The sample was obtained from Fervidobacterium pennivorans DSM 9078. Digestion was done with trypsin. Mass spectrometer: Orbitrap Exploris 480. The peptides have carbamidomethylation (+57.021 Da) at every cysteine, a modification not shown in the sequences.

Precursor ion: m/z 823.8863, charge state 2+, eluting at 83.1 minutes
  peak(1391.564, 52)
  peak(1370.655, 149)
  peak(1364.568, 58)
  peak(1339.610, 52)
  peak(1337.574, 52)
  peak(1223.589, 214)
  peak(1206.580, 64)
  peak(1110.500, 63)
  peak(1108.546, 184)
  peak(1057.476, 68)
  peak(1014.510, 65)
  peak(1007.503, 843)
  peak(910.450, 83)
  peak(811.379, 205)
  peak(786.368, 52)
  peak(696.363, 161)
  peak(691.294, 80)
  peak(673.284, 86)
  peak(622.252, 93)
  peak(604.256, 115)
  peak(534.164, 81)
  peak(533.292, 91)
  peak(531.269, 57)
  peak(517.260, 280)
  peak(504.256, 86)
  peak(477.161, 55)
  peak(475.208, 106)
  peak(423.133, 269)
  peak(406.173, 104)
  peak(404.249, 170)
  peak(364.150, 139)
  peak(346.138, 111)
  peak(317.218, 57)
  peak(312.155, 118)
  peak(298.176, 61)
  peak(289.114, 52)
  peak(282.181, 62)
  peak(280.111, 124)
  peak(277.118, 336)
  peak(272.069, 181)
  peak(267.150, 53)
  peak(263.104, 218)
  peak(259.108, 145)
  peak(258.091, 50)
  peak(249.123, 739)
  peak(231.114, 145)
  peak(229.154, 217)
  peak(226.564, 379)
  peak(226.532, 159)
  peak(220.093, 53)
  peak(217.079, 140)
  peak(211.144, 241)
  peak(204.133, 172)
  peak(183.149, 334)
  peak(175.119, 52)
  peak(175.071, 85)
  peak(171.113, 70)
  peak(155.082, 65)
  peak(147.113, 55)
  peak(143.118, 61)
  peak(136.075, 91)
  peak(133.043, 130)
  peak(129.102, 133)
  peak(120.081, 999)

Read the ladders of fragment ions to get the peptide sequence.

Charge 2+ and m/z 823.8863 put the neutral mass of the precursor at 1645.758 Da.

y ladder as read from the C-terminus, with water plus a proton (19.018) as the base:
y1 147.113: +128.095 = K
y2 204.133: +57.020 = G
y3 317.218: +113.085 = L/I
y4 404.249: +87.031 = S
y5 533.292: +129.043 = E
y6 696.363: +163.071 = Y
y7 811.379: +115.016 = D
y8 910.450: +99.071 = V
y9 1007.503: +97.053 = P
y10 1108.546: +101.043 = T
y11 1223.589: +115.043 = D
y12 1370.655: +147.066 = F
Gap between the last y ion and the whole peptide (MH+): 276.11 = possibly E + F

What the steps support is [276.11]FDTPVDYESLGK; they leave the rest open. Read L as L or I.

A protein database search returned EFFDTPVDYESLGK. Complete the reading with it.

EF accounts for the 276.11 gap (calc. 276.111).
Peptide mass: 1645.751 Da (calculated).

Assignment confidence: confident, 99%
Peak labels:
imm. F	120.081
y1-H2O	129.102
imm. Y	136.075
internal LG-CO	143.118
y1	147.113
internal LG	171.113
y2	204.133
a2	249.123
b2-H2O	259.108
internal FD	263.104
b2	277.118
internal TPV	298.176
internal PVD	312.155
y3	317.218
internal FDT-H2O	346.138
internal FDT	364.150
y4	404.249
b3-H2O	406.173
y9 2+	504.256
y5	533.292
internal PVDYE	604.256
b5-H2O	622.252
internal PVDYES	691.294
y6	696.363
y7	811.379
y8	910.450
y9	1007.503
y10	1108.546
y11	1223.589
y12	1370.655